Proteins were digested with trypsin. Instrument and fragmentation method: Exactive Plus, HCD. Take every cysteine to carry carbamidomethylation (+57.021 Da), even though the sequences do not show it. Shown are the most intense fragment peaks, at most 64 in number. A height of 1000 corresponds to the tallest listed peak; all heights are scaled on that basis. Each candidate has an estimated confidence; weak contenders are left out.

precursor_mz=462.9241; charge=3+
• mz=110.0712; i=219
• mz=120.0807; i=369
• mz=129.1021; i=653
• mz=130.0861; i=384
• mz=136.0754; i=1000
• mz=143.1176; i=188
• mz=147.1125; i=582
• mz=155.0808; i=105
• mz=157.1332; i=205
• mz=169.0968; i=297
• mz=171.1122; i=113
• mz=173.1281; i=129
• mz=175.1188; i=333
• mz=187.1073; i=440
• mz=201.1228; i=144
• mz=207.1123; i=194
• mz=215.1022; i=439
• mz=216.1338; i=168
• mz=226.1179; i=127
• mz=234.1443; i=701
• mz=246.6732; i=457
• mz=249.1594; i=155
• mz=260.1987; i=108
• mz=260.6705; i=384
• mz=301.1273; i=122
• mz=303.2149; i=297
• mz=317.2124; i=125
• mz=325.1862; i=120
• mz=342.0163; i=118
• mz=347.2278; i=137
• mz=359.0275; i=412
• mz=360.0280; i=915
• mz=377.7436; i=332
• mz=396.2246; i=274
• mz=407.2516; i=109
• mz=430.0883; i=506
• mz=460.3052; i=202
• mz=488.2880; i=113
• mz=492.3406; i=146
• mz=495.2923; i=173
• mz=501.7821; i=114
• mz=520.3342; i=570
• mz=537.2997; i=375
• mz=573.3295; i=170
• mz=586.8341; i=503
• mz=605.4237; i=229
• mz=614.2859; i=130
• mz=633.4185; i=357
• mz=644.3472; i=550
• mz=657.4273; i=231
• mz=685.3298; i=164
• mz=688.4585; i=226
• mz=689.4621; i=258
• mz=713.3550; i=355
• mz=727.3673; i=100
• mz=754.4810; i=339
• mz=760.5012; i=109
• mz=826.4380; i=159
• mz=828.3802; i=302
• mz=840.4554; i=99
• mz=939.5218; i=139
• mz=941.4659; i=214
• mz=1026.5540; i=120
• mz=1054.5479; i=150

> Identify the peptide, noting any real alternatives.
VDVAGRVDDILSK (prob. 99%)

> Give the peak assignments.
y1: 147.1125
y2: 234.1443
y3: 347.2278
y9(2+): 501.7821
y10(2+): 537.2997
y11(2+): 586.8341
y12(2+): 644.3472
b2: 215.1022
y1-H2O: 129.1021
y1-NH3: 130.0861
y2-H2O: 216.1338
a2: 187.1073